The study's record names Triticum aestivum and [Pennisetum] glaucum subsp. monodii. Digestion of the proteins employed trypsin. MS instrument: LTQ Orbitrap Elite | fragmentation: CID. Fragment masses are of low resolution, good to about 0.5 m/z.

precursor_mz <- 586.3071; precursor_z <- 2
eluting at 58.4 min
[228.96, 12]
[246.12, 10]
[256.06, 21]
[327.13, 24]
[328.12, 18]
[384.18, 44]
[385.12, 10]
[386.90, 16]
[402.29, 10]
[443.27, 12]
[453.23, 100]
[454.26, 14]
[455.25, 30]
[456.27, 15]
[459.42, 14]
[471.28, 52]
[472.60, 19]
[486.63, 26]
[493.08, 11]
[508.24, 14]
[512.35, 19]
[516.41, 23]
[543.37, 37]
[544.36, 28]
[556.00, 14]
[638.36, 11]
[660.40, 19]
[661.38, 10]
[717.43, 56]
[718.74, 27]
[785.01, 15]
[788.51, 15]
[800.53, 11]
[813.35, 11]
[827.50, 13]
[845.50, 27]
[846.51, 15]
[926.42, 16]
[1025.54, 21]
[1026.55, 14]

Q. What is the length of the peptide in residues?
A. Residues: 15.

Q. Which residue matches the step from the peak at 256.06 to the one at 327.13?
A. Peak-to-peak difference 71.07; matches alanine (A), residue mass 71.04.

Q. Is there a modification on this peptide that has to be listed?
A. Yes, this peptide has acetylation on the N-terminus.

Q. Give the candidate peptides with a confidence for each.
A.
* [+42.0106]-AAAAGAGSGGGGVVK (99%)

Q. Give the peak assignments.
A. 246.12 [y2]; 256.06 [b3]; 327.13 [b4]; 384.18 [b5]; 385.12 [b5 13C]; 402.29 [y4]; 455.25 [b6]; 459.42 [y5]; 512.35 [b7]; 516.41 [y6]; 638.36 [b9-H2O]; 660.40 [y8]; 661.38 [y8 13C]; 717.43 [y9]; 788.51 [y10]; 827.50 [y11-H2O or b12]; 845.50 [y11]; 846.51 [y11 13C]; 926.42 [b13]; 1025.54 [b14]; 1026.55 [b14 13C]

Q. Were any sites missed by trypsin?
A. Zero missed sites.

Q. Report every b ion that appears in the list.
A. b3, b4, b5, b6, b7, b13 and b14.